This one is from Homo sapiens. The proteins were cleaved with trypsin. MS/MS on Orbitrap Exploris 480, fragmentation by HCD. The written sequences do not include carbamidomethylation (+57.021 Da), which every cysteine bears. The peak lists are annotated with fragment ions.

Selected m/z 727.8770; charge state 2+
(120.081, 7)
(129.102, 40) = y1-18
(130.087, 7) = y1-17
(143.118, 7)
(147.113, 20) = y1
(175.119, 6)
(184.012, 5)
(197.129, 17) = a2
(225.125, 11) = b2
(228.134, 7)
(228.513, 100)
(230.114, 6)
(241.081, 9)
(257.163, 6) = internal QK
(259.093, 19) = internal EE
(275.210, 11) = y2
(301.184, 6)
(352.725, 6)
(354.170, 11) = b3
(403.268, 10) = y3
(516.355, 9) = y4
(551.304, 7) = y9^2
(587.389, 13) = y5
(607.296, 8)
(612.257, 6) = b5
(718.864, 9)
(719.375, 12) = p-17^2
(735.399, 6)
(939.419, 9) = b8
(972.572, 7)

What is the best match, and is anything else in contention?
(-17.03)-QLEEEQQALQKK [secure]

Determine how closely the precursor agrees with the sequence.
Theoretical m/z = 727.8779, thus error = -1.3 ppm.